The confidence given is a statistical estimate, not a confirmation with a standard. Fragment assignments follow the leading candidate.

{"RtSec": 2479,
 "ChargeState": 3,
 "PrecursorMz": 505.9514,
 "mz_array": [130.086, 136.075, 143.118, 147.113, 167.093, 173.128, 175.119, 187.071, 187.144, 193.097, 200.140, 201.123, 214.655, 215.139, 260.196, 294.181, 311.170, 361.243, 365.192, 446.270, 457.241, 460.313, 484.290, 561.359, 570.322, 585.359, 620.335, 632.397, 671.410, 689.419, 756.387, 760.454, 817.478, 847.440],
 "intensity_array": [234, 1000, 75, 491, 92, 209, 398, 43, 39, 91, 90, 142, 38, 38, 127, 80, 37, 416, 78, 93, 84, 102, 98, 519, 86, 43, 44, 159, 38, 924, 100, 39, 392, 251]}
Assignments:
* 147.113 = y1 +K
* 260.196 = y2 +L
* 361.243 = y3 +T
* 460.313 = y4 +V
* 561.359 = y5 +T
* 632.397 = y6 +A
* 689.419 = y7 +G
* 760.454 = y8 +A
* 817.478 = y9 +G
* 200.140 = b2 +AK
* 457.241 = b4 +EQ
* 570.322 = b5 +L
* 756.387 = b7 +EG
* 130.086 = y1-17
* 671.410 = y7-18
* 311.170 = b3-18
* 173.128 = int TV-28
* 187.071 = int EG
* 187.144 = int TL-28
* 201.123 = int TV
* 215.139 = int TL
Proposed peptide: AKEQLEGAGATVTLK (99%)
Elemental formula: C65H114N18O23 | Monoisotopic mass: 1514.8304 Da | Share of listed intensity explained: 64% | Cleavages seen: 12 of 14 | Order not fixed by the main ion series: A1-K2, E3-Q4

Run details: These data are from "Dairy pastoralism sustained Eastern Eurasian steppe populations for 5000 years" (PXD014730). Sample details: organism: Homo sapiens (ancient); material: dental calculus; extract: demineralized, SP3 protein extraction. Proteins were cut into peptides with trypsin. MS used: Q Exactive.